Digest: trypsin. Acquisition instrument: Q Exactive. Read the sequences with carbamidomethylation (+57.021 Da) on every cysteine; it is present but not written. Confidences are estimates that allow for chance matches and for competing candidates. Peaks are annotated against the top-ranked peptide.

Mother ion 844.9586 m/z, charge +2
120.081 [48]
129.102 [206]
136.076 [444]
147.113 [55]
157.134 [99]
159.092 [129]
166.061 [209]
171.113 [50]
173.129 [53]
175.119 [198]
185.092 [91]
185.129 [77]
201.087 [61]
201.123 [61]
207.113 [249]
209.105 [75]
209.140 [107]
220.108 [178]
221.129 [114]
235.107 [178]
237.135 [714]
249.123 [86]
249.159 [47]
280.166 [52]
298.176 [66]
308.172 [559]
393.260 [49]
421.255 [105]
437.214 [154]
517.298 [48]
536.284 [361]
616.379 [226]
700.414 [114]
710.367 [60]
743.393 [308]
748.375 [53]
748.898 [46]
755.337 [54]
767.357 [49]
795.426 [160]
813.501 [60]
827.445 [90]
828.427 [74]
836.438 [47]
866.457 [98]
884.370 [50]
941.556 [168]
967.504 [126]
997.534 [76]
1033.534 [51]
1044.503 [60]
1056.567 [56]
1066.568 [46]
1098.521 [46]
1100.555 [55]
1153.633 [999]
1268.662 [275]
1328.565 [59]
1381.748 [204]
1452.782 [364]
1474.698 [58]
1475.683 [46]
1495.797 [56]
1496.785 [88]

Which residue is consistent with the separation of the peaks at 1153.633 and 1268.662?
Gap: 115.029 | Match: aspartate (D) | Residue mass: 115.027

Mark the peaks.
175.119 y1 +R; 700.414 y8; 813.501 y9 +L; 941.556 y10 +Q; 1153.633 y12 +PD; 1268.662 y13 +D; 1381.748 y14 +L; 1452.782 y15 +A; 795.426 y16^2+ +H; 237.135 b2 +VH; 308.172 b3 +A; 421.255 b4 +L; 536.284 b5 +D; 1496.785 b16-18; 748.898 b16-18^2+; 209.140 a2; 393.260 a4; 836.438 precursor-17^2+; 157.134 internal AL-28; 171.113 internal AV; 185.129 internal AL; 209.105 internal HA; 437.214 internal HALD

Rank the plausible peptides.
- VHALDPDQLAAAVAAAR | 0.99

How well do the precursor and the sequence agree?
The m/z calculates to 844.9576, so the error is +1.2 ppm.

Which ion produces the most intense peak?
The ion at m/z 1153.633 is y12, corresponding to the last 12 residues (PDQLAAAVAAAR), charge 1+.

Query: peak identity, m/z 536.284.
Assignment for m/z 536.284: b5, i.e. the first 5 residues (VHALD), charge 1+.